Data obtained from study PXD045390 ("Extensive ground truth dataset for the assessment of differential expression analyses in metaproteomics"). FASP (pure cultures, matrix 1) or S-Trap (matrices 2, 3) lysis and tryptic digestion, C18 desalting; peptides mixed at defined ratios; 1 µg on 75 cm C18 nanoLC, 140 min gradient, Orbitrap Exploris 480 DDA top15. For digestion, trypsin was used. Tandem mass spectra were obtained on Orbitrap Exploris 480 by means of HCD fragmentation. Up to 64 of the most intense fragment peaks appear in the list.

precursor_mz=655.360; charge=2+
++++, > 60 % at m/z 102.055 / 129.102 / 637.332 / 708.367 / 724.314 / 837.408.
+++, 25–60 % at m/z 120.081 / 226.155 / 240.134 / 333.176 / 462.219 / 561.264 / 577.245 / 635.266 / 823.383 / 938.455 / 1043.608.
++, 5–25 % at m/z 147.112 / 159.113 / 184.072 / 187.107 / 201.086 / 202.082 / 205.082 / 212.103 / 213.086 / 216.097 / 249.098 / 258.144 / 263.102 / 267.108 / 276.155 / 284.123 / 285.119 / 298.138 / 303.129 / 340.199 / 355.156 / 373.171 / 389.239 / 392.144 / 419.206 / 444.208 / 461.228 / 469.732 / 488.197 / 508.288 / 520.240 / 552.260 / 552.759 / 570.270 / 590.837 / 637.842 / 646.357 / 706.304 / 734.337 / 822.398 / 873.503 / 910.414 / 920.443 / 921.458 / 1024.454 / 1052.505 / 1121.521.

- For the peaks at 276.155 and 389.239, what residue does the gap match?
  Taking the difference yields 113.084, in agreement with leucine or isoleucine (L/I), residue mass 113.084.

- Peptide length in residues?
  Residue count: 12.

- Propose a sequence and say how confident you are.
  - EHGITNVAVIEK - 0.99

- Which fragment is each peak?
  102.055: a1; 129.102: y1-H2O; 147.112: y1; 249.098: b2-H2O; 258.144: y2-H2O; 267.108: b2; 276.155: y2; 389.239: y3; 419.206: b4-H2O; 590.837: y11^2+; 646.357: precursor-H2O^2+; 873.503: y8; 1043.608: y10
Another precursor seems to contribute: GGPKPAEAETNSVFDEKDA (3+, m/z 654.64): 205.082: y2; 212.103: b3; 333.176: y3; 340.199: b4; 462.219: y4; 508.288: b6; 577.245: y5; 637.332: b7; 708.367: b8; 724.314: y6; 823.383: y7; 837.408: b9; 910.414: y8; 938.455: b10; 1024.454: y9; 1052.505: b11